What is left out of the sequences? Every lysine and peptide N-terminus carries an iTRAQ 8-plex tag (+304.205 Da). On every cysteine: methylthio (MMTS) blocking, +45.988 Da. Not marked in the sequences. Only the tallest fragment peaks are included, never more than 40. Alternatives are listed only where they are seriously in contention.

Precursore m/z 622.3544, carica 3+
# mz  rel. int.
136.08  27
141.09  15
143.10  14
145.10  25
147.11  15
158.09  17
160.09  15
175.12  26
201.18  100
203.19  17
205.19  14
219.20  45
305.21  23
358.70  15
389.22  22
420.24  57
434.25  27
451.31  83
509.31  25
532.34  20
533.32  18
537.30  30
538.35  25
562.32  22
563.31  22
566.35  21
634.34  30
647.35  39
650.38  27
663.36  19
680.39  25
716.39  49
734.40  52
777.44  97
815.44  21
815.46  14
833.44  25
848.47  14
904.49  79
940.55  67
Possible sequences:
* DINSVAIAPNDK [0.99]
Modifications: only the fixed ones
Monoisotopic mass: 1864.0516 Da
Precursor error: -5.5 ppm
Backbone bonds with an ion: 9 of 11
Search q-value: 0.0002
Protein's organism: Homo sapiens
Measured neutral mass: 1864.041 Da
Peaks accounted for:
m/z 451.31: y(1)
m/z 566.35: y(2)
m/z 680.39: y(3)
m/z 777.44: y(4)
m/z 389.22: y(4)(2+)
m/z 848.47: y(5)
m/z 420.24: b(1)
m/z 533.32: b(2)
m/z 734.40: b(4)
m/z 904.49: b(6)
m/z 663.36: y(3)-NH3
m/z 716.39: b(4)-H2O
m/z 815.46: b(5)-H2O
m/z 305.21: whole tag

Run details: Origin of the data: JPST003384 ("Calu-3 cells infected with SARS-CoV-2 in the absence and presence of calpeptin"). This one is from Homo sapiens. The sample: strain: Calu-3; material: cells. Digest: trypsin. Acquisition instrument: TripleTOF 5600.